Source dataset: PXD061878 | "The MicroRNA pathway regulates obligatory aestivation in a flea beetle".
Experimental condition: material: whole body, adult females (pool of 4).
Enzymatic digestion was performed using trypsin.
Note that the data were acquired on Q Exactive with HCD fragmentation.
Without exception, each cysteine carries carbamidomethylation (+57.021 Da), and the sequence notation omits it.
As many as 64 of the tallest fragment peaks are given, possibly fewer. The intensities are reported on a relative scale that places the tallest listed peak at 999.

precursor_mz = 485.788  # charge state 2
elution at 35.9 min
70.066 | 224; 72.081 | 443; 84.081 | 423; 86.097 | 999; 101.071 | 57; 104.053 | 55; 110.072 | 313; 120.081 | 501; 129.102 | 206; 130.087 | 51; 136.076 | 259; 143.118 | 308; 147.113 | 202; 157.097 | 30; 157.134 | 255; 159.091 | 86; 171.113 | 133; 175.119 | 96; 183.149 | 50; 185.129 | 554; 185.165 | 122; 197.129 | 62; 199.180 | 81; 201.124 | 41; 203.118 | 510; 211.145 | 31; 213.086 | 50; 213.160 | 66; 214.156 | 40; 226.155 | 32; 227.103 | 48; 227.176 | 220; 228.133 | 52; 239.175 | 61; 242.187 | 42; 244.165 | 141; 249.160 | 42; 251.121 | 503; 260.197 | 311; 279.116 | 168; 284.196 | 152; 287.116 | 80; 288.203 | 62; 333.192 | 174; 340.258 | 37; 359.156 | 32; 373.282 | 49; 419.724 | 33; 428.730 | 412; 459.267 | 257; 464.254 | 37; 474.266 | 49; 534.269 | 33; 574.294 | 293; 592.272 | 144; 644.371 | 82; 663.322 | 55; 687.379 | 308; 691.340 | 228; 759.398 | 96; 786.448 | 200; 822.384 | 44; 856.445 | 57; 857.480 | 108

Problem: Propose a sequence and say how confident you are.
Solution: IAVLDGINR
How sure: almost certain

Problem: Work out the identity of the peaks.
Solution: {"86.097": "immonium L/I", "185.129": "b2", "72.081": "immonium V", "687.379": "y6", "574.294": "y5", "459.267": "y4", "157.134": "a2", "786.448": "y7", "284.196": "b3", "857.480": "y8", "175.119": "y1"}